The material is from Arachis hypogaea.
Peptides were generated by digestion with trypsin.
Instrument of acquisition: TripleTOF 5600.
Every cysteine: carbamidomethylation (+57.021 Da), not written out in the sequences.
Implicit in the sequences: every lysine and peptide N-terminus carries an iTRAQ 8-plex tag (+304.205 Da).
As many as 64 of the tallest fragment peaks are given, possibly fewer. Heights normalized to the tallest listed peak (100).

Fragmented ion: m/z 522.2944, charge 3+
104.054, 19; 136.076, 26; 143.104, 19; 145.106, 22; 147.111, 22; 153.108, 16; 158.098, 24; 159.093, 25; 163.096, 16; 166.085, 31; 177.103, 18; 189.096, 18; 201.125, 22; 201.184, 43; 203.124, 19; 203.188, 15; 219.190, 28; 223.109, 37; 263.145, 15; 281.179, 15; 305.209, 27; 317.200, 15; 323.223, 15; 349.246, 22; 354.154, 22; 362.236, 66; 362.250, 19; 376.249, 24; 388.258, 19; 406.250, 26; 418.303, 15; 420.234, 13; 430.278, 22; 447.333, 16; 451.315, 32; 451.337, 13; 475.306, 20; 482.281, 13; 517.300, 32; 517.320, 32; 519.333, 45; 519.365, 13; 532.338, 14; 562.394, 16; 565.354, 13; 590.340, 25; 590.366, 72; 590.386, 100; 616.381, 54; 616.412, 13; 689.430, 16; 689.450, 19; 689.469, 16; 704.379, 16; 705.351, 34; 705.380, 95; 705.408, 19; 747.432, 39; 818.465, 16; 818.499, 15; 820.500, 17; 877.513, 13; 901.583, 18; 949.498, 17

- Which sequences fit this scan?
  GIDDIMVSLAAR, very high, 99%

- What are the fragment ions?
  imm. M	104.054
y3	317.200
b1	362.236
y4	430.278
a2	447.333
y5	517.300
b3	590.340
y6	616.381
b4	705.380
y7	747.432
b5	818.465
b6	949.498

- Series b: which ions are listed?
  b1, b3, b4, b5 and b6.

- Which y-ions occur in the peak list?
  y3, y4, y5, y6 and y7.